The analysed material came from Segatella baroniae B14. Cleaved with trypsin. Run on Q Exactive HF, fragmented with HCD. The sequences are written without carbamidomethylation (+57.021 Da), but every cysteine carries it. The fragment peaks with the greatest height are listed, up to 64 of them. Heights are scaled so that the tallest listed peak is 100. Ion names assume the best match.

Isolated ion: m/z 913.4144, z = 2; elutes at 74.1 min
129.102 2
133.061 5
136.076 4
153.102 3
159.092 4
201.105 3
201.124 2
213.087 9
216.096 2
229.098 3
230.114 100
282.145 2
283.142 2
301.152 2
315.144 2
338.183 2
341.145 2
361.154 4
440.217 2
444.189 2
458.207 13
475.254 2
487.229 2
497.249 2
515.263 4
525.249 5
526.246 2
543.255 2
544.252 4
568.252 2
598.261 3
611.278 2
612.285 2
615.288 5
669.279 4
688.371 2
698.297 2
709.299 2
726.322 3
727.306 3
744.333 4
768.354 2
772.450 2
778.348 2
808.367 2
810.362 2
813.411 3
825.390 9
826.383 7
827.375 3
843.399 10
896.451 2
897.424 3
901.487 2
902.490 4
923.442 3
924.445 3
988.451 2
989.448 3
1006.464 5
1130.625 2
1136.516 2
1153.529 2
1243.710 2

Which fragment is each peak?
* 133.061 = y1 +N
* 230.114 = y2 +P
* 361.154 = y3 +M
* 458.207 = y4 +P
* 543.255 = b5
* 744.333 = b7 +SN
* 843.399 = b8 +V
* 1006.464 = b9 +Y
* 1153.529 = b10 +F
* 213.087 = y2-NH3
* 282.145 = b3-H2O
* 525.249 = b5-H2O
* 726.322 = b7-H2O
* 727.306 = b7-NH3
* 825.390 = b8-H2O
* 988.451 = b9-H2O
* 1136.516 = b10-NH3
* 201.124 = a2
* 515.263 = a5
* 201.105 = internal PM-CO
* 216.096 = internal SQ
* 229.098 = internal PM
* 283.142 = internal SNV-H2O
* 301.152 = internal SNV
* 315.144 = internal AGW
* 444.189 = internal SQPM
* 487.229 = internal WSNV
* 136.076 = immonium Y
* 159.092 = immonium W

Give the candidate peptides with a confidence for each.
EVAGWSNVYFSQPMPN (high)

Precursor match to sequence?
Against the calculated m/z of 913.4143, the error is +0.1 ppm.

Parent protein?
Endoglucanase E (PBR_1985, D8DWF3), residues 304 to 319.